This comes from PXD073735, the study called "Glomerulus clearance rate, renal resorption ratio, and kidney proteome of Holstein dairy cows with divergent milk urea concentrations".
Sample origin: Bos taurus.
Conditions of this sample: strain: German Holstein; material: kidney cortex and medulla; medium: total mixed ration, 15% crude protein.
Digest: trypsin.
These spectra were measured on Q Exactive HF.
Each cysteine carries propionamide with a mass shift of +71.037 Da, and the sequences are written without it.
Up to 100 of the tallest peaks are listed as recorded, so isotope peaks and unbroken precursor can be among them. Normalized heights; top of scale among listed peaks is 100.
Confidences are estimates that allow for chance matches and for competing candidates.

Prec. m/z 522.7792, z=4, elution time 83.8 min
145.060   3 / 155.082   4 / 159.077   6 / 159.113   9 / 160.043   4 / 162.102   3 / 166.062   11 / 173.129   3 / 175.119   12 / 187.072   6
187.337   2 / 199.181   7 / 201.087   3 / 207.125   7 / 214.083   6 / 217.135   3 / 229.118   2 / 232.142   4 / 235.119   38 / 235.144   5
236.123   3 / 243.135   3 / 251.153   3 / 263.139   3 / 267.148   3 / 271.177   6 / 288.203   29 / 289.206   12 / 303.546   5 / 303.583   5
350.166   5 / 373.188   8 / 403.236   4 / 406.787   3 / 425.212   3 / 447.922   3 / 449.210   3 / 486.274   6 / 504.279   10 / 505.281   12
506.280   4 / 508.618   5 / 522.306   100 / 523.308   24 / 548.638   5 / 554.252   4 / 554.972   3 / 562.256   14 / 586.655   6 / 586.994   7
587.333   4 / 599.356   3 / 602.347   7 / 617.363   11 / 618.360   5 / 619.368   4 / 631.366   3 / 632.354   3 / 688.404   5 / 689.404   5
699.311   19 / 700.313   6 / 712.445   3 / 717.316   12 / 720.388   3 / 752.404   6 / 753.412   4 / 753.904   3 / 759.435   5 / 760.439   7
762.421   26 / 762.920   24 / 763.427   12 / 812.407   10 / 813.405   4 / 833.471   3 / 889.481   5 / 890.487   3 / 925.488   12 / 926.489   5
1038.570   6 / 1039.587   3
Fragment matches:
m/z 175.119: y1 +R
m/z 232.142: y2 +G
m/z 562.256: y5 +NSE
m/z 699.311: y6 +H
m/z 350.166: y6^2+
m/z 812.407: y7 +L
m/z 925.488: y8 +L
m/z 1038.570: y9 +I
m/z 762.421: y13^2+
m/z 508.618: y13^3+
m/z 586.655: y15^3+ +PH
m/z 145.060: b2 +GS
m/z 631.366: y11-H2O^2+
m/z 753.904: y13-NH3^2+
m/z 214.083: b3-H2O
m/z 373.188: int. PFQ
m/z 486.274: int. PFQL
m/z 599.356: int. PFQLI
m/z 712.445: int. PFQLIL
m/z 720.388: int. PHPFQL
m/z 586.994: y15^3+ M+1
m/z 587.333: y15^3+ M+2
m/z 700.313: y6 M+1
m/z 762.920: y13^2+ M+1
m/z 763.427: y13^2+ M+2
m/z 813.405: y7 M+1
m/z 926.489: y8 M+1
Peptide: GSSVPHPFQLILLHNSEGR - 99%
PTMs: none
Formula: C93H146N28O27
Monoisotopic mass: 2087.0912 Da
Precursor error: -1.7 ppm
Bonds covered: 10 of 18
From protein: Rho guanine nucleotide exchange factor 16 (ARHGEF16, A0AAF6DLE6)
Protein's organism: Bos taurus
Order not fixed by the main ion series: G1-S2, S3-V4, P5-H6, P7-L10, N15-E17
Likely also present: GEYVLLEAALTDLR, charge 3, m/z 521.62; its peaks: b2 187.072, y2 288.203, y4 504.279, y5 617.363, y6 688.404, y7 759.435